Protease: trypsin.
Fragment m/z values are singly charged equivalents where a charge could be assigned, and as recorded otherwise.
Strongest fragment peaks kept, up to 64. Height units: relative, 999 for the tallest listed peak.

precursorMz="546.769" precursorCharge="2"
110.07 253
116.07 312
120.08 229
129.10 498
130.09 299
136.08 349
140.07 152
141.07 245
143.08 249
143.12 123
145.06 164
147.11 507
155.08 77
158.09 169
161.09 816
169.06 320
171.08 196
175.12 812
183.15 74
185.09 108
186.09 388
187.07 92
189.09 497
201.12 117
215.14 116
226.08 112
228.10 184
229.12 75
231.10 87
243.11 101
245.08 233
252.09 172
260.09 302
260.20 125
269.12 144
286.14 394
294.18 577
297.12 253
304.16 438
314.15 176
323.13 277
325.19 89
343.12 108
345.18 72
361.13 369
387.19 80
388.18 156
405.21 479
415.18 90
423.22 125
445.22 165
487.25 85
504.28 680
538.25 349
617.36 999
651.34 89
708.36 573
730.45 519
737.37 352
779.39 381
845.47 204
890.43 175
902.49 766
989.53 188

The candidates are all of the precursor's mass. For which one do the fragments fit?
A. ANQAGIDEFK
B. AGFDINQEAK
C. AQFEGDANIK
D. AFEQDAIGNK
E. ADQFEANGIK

A
Count of matched b and y ions: 9 for A, 1 for B, 2 for C, 1 for D and 3 for E.

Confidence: confident, 99%
What each peak is:
ion	m/z
y1	147.11
y2	294.18
y3	423.22
y4	538.25
y5	651.34
y6	708.36
y7	779.39
b2	186.09
b3	314.15
y1-18	129.10
y1-17	130.09
y3-18	405.21
y8-17	890.43
y8-18^2	445.22
b2-17	169.06
b3-17	297.12
a2	158.09
internal GID	286.14
internal GIDE	415.18
immonium F	120.08